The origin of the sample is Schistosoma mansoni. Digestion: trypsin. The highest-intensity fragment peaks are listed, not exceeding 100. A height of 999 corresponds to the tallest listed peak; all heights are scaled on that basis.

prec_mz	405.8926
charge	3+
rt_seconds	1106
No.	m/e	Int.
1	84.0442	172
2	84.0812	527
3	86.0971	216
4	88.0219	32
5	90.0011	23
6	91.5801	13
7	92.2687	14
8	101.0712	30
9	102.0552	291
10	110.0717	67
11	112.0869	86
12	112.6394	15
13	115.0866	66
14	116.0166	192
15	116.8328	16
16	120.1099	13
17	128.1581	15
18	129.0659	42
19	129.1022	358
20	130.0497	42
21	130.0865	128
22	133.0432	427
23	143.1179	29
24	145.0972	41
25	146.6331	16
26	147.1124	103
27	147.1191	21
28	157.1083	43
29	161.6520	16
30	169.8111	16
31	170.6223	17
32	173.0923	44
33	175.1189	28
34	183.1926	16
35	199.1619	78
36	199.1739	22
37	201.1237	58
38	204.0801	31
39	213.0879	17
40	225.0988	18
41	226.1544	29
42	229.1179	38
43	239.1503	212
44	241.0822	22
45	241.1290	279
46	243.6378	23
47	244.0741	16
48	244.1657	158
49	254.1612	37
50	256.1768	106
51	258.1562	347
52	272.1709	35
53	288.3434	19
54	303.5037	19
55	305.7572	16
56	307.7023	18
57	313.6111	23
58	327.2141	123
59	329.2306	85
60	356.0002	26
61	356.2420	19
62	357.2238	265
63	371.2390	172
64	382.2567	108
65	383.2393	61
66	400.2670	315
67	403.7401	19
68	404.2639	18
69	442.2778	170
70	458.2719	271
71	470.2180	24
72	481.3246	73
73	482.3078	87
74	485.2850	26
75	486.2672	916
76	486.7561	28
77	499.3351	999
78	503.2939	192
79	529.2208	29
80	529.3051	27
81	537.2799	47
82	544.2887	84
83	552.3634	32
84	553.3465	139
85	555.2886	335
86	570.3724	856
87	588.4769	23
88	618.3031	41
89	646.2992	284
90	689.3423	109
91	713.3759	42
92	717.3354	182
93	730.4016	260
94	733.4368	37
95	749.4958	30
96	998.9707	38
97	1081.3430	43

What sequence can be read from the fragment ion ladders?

Neutral precursor mass: 1214.656 Da, from m/z 405.8926 at charge 3+.

y series | from C-terminus | start H2O + H+ (19.018):
y1 147.1124: +128.0946 = K
y2 244.1657: +97.0533 = P
y3 400.2670: +156.1013 = R
y4 499.3351: +99.0681 = V
y5 570.3724: +71.0373 = A
y6 730.4016: +160.0292 = C(+57.02)
End of the y ladder to MH+: 485.26 = an unread stretch

The b ladder begins at 1.007 (a proton) and is read from the N-terminus:
b2 258.1562: +257.1489 = a gap, perhaps E + K, or R + T
b3 357.2238: +99.0676 = V
b4 486.2672: +129.0434 = E
b5 646.2992: +160.0320 = C(+57.02)
b6 717.3354: +71.0362 = A

Partial sequence: {257.1489}VEC[Carbamidomethyl]AVRPK.

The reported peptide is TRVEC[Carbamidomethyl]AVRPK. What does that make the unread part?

257.1489 Da is TR, whose residues add up to 257.149.
Its calculated mass is 1214.655 Da, and the precursor gives 1214.656.

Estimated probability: 0.99
Fragment annotation: 84.0442 imm E-H2O, 84.0812 imm K-NH3, 102.0552 imm E, 112.0869 imm R-NH3, 129.1022 y1-H2O, 130.0865 y1-NH3, 133.0432 imm C(cam), 147.1124 y1, 201.1237 internal VE-CO, 226.1544 y2-H2O, 229.1179 internal VE, 241.1290 b2-NH3, 243.6378 b4(2+), 244.1657 y2, 254.1612 internal RP, 256.1768 internal RV, 258.1562 b2, 327.2141 internal AVR, 329.2306 a3, 357.2238 b3, 382.2567 y3-H2O, 383.2393 y3-NH3, 400.2670 y3, 458.2719 a4, 481.3246 y4-H2O, 482.3078 y4-NH3, 486.2672 b4, 486.7561 b8(2+), 499.3351 y4, 553.3465 y5-NH3, 570.3724 y5, 618.3031 a5, 646.2992 b5, 689.3423 a6, 713.3759 y6-NH3, 717.3354 b6, 730.4016 y6